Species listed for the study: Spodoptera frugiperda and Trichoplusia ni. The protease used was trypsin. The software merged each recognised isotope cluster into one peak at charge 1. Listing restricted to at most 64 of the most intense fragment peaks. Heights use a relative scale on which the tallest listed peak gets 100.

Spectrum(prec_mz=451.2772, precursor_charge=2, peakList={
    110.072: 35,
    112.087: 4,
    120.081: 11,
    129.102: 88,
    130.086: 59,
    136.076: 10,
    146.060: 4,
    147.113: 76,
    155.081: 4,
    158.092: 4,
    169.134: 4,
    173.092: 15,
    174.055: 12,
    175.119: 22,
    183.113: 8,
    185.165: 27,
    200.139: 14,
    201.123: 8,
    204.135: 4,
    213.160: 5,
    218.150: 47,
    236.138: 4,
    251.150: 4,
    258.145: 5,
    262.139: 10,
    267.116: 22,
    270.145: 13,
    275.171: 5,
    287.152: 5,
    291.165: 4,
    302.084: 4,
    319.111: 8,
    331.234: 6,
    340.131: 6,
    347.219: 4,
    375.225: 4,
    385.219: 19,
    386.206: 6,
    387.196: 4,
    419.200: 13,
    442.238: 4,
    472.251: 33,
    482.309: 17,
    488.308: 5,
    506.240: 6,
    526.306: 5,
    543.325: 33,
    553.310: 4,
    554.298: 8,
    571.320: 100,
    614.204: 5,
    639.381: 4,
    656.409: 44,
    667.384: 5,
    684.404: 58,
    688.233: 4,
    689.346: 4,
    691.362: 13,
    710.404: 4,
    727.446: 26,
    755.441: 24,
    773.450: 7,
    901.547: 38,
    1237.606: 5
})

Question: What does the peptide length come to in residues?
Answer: The peptide has 8 residues.

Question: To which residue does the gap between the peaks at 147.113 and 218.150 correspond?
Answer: Delta = 71.037; match: alanine (A) (residue mass 71.037).

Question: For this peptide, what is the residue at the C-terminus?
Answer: Lysine, K.

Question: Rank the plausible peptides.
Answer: RLDSVIAK [98%]

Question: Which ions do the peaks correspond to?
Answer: 571.320: b5 | 129.102: y1-H2O | 147.113: y1 | 130.086: y1-NH3 | 684.404: b6 | 218.150: y2 | 656.409: a6 | 901.547: parent | 543.325: a5 | 472.251: b4 | 185.165: int(VI-CO) | 727.446: a7 | 755.441: b7 | 385.219: b3 | 200.139: y2-H2O | 201.123: y2-NH3 | 554.298: b5-NH3 | 331.234: y3 | 213.160: int(VI) | 667.384: b6-NH3 | 553.310: b5-H2O | 112.087: immonium R-NH3